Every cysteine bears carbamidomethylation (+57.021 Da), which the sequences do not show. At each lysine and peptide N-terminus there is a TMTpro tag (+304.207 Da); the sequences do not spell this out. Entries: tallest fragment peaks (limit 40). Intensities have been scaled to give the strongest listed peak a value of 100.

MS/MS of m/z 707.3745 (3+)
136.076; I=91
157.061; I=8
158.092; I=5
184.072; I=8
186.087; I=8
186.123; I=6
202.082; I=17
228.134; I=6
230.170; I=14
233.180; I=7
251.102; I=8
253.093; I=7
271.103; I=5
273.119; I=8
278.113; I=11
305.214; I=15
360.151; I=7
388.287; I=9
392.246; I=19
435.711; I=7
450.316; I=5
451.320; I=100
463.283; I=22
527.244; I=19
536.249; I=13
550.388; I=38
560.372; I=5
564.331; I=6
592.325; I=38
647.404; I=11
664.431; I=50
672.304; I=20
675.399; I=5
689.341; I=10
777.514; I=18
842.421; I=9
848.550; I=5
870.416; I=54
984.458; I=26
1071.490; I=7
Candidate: SAEDYNSSNALNVK, firm
Modifications: only the fixed ones
Formula: C78[13C]14H148N20[15N]4O32
Calculated monoisotopic mass: 2119.1043 Da
Precursor error: -1.2 ppm
Intensity explained: 81%
Bond coverage: 11 of 13
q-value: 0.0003
Protein: Serine/threonine-protein kinase PAK 1 (PAK1, Q13153)
Stretches of unproven order: D4-Y5, S8-N9
Identified fragments:
451.32 y1
550.39 y2
664.43 y3
777.51 y4
848.55 y5
392.25 b1
463.28 b2
592.33 b3
870.42 b5
984.46 b6
1071.49 b7
647.40 y3-NH3
689.34 b4-H2O
564.33 a3
842.42 a5
158.09 internal NA-CO
184.07 internal NS-H2O
186.09 internal NA
202.08 internal NS
228.13 internal LN
273.12 internal SNA
278.11 internal YN
360.15 internal SSNA
136.08 immonium Y
305.21 intact tag

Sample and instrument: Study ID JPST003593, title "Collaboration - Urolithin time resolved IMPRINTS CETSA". Sample organism: Homo sapiens. Proteins were subjected to digestion with trypsin. These are HCD spectra acquired on Q Exactive.